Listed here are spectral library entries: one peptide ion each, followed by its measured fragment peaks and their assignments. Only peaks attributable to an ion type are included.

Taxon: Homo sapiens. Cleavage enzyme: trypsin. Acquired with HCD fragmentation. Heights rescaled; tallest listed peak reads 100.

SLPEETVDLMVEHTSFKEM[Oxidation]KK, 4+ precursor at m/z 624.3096
* 110.071 -> 5 [imm H],
* 129.102 -> 8 [y1-H2O],
* 147.113 -> 4 [y1],
* 173.128 -> 100 [a2],
* 199.107 -> 25 [internal-PE-CO],
* 201.123 -> 21 [b2],
* 227.102 -> 30 [internal-PE],
* 267.109 -> 4 [internal-EH],
* 316.149 -> 4 [internal-TVD],
* 356.144 -> 22 [internal-PEE],
* 422.242 -> 5 [y3],
* 457.191 -> 16 [internal-PEET],
* 460.570 -> 6 [y11+++],
* 504.250 -> 5 [y12+++],
* 538.251 -> 7 [b5-H2O],
* 551.284 -> 4 [y4],
* 556.266 -> 5 [b5],
* 567.293 -> 5 [y9-H2O++],
* 574.283 -> 13 [y19++++],
* 574.531 -> 17 [y19++++ iso1],
* 576.297 -> 14 [y9++],
* 608.818 -> 3 [y10-CH4SO++],
* 631.812 -> 7 [y10-H2O++],
* 640.817 -> 18 [y10++],
* 658.352 -> 8 [y11-CH4SO++],
* 671.287 -> 35 [internal-PEETVD],
* 681.345 -> 6 [y11-H2O++],
* 690.351 -> 36 [y11++],
* 723.873 -> 8 [y12-CH4SO++],
* 738.368 -> 4 [b7-H2O],
* 746.867 -> 5 [y12-H2O++],
* 755.871 -> 26 [y12++],
* 765.371 -> 22 [y19+++],
* 812.413 -> 11 [y13++],
* 837.926 -> 6 [y14-CH4SO++],
* 849.481 -> 4 [y7-CH4SO],
* 869.928 -> 17 [y14++],
* 913.480 -> 7 [y7],
* 919.460 -> 8 [y15++],
* 937.982 -> 4 [y16-CH4SO++],
* 950.528 -> 5 [y8-CH4SO],
* 961.469 -> 4 [y16-NH3++],
* 969.985 -> 8 [y16++],
* 1002.509 -> 6 [y17-CH4SO++],
* 1014.526 -> 9 [y8],
* 1025.501 -> 5 [y17-H2O++],
* 1034.507 -> 12 [y17++],
* 1090.522 -> 4 [y18-NH3++],
* 1099.028 -> 8 [y18++],
* 1151.584 -> 5 [y9],
* 1280.628 -> 4 [y10]
Est. probability: 0.99

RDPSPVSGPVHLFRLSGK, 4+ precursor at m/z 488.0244
* 110.071 -> 10 [imm H],
* 120.081 -> 8 [imm F],
* 129.102 -> 7 [y1-H2O],
* 130.087 -> 4 [y1-NH3],
* 147.113 -> 9 [y1],
* 155.082 -> 4 [internal-GP],
* 169.133 -> 16 [internal-PV-CO],
* 197.130 -> 5 [internal-PV],
* 204.135 -> 5 [y2],
* 242.115 -> 5 [internal-SGP],
* 272.136 -> 13 [b2],
* 369.189 -> 9 [b3],
* 428.229 -> 6 [a4],
* 438.210 -> 35 [b4-H2O],
* 456.220 -> 100 [b4],
* 479.293 -> 6 [y8++],
* 560.362 -> 4 [y5],
* 624.352 -> 4 [a6],
* 649.374 -> 34 [y12++],
* 652.343 -> 9 [b6],
* 707.424 -> 11 [y6],
* 820.501 -> 15 [y7],
* 957.561 -> 17 [y8]
Est. probability: 0.99